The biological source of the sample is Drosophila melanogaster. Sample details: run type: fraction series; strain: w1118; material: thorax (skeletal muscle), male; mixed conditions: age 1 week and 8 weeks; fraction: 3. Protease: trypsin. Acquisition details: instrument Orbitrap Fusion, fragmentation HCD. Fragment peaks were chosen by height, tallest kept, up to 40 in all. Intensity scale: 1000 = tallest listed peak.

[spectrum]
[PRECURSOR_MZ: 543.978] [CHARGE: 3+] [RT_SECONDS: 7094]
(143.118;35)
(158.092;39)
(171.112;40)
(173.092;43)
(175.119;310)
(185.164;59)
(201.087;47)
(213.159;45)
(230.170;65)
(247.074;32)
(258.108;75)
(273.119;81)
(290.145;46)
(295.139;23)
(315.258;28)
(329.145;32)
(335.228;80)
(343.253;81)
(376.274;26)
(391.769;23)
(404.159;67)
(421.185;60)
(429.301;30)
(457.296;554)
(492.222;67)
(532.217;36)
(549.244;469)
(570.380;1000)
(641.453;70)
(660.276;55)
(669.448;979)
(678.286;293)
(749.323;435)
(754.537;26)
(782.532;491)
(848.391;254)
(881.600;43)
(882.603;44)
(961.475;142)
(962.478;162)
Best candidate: [+229.1629]-LNIVIVAEGAMDR
Certainty: high
Next best: n/a
Chemical formula: C68[13C]4H125N18[15N]O21S; Monoisotopic mass: 1628.9123 Da; Backbone bonds with an ion: 12 of 12; Measured neutral mass: 1628.912 Da; Order not shown by the fragments: none
Fragment assignments: {"int(VA-CO)": 143.118, "y1-NH3": 158.092, "int(VA)": 171.112, "int(AE-CO)": 173.092, "y1": 175.119, "int(IV-CO)": 185.164, "int(AE)": 201.087, "int(IV)": 213.159, "tag ion": 230.170, "int(MD)": 247.074, "int(AEG)": 258.108, "y2-NH3": 273.119, "y2": 290.145, "a1": 315.258, "int(AEGA)": 329.145, "b1": 343.253, "y3-NH3": 404.159, "y3": 421.185, "a2": 429.301, "b2": 457.296, "y4": 492.222, "y5-NH3": 532.217, "y5": 549.244, "b3": 570.380, "a4": 641.453, "y6-H2O": 660.276, "b4": 669.448, "y6": 678.286, "y7": 749.323, "a5": 754.537, "b5": 782.532, "y8": 848.391, "b6": 881.600, "b6 isotope": 882.603, "y9": 961.475, "y9 isotope": 962.478}